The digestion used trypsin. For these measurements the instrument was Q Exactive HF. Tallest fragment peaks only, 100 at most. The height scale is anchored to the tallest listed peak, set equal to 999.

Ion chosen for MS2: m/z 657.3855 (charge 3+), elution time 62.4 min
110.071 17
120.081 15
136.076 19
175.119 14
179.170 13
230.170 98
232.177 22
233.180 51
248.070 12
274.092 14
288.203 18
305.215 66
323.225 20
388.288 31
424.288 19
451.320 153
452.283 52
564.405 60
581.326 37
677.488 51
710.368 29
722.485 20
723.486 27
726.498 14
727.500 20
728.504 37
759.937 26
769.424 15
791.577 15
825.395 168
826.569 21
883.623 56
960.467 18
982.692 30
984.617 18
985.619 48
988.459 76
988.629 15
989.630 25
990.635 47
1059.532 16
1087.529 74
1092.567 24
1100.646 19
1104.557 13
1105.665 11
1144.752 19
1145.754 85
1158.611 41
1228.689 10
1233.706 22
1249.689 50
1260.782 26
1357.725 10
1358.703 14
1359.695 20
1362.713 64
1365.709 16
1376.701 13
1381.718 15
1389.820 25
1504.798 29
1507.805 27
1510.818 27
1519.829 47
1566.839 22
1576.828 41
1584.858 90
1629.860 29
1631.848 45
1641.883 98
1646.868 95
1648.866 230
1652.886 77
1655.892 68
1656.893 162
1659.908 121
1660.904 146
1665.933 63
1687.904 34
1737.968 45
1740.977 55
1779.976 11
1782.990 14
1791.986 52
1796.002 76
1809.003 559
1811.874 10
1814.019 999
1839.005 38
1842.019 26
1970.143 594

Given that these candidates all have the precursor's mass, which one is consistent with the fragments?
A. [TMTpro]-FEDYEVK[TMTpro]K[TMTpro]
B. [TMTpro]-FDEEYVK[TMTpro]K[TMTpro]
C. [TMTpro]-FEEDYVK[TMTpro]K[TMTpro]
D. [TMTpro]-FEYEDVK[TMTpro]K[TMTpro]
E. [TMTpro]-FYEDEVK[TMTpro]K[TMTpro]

[TMTpro]-FEEDYVK[TMTpro]K[TMTpro], labeled C. Match counts for b and y ions: 10 for A, 10 for B, 14 for C, 10 for D and 8 for E.

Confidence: firm
Peak labels:
m/z 120.081: imm(F)
m/z 136.076: imm(Y)
m/z 305.215: intact tag
m/z 424.288: a1
m/z 451.320: y1
m/z 452.283: b1
m/z 581.326: b2
m/z 710.368: b3
m/z 759.937: y7^2
m/z 825.395: b4
m/z 883.623: y2
m/z 960.467: a5
m/z 982.692: y3
m/z 988.459: b5
m/z 1059.532: a6
m/z 1087.529: b6
m/z 1145.754: y4
m/z 1260.782: y5
m/z 1389.820: y6
m/z 1519.829: b7
m/z 1970.143: prec